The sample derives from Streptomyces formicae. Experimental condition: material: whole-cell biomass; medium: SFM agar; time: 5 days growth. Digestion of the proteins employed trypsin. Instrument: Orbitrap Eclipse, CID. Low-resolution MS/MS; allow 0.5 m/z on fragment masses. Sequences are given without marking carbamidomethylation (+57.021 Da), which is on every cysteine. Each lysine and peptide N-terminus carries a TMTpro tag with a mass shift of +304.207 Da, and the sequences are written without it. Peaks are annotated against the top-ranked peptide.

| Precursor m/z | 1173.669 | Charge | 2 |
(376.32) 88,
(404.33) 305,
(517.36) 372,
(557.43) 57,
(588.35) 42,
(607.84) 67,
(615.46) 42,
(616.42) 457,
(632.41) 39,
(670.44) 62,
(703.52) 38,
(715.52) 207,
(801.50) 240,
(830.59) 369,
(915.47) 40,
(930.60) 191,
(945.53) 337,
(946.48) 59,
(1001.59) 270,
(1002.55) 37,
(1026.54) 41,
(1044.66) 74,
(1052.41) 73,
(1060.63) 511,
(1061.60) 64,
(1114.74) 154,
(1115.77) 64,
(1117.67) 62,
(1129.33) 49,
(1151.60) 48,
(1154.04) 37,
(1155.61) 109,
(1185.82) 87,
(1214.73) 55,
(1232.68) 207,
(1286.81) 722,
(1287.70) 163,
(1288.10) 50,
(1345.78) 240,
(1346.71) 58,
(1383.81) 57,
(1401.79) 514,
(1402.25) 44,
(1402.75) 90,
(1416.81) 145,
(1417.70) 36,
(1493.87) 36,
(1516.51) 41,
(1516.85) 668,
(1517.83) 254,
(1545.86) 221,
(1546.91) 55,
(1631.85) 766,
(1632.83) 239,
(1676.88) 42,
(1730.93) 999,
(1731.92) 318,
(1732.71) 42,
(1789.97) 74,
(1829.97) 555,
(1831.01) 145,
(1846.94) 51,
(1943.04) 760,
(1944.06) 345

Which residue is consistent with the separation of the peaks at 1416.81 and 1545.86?
It works out to 129.05, which fits glutamate (E) (residue mass 129.04).

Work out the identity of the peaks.
557.43 is y5; 670.44 is y6; 801.50 is y7; 930.60 is y8; 1001.59 is y9; 1114.74 is y10; 1185.82 is y11; 1286.81 is y12; 1401.79 is y13; 1516.85 is y14; 1631.85 is y15; 1730.93 is y16; 1829.97 is y17; 915.47 is y17++; 1943.04 is y18; 404.33 is b1; 517.36 is b2; 616.42 is b3; 715.52 is b4; 830.59 is b5; 945.53 is b6; 1060.63 is b7; 1232.68 is b9; 1345.78 is b10; 1416.81 is b11; 1545.86 is b12; 1676.88 is b13; 1789.97 is b14; 1846.94 is b15; 1383.81 is y13-H2O; 1214.73 is b9-H2O; 376.32 is a1; 588.35 is a3; 946.48 is b6 13C; 1002.55 is y9 13C; 1061.60 is b7 13C; 1115.77 is y10 13C; 1287.70 is y12 13C; 1346.71 is b10 13C; 1417.70 is b11 13C; 1517.83 is y14 13C; 1546.91 is b12 13C; 1632.83 is y15 13C; 1731.92 is y16 13C; 1831.01 is y17 13C; 1944.06 is y18 13C

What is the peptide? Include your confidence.
VLVVDDDTALAEMLGIVLR
Probability: 99%

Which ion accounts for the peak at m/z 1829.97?
The peak at m/z 1829.97 comes from y17, that is, the last 17 residues (VVDDDTALAEMLGIVLR), charge 1+.

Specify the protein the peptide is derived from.
DNA-binding response regulator MtrA (mtrA, A0ABY3WS46), residues 9 to 27 (other genes whose proteins hold it: 1).

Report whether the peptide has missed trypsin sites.
Zero.

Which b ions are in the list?
b1, b2, b3, b4, b5, b6, b7, b9, b10, b11, b12, b13, b14 and b15.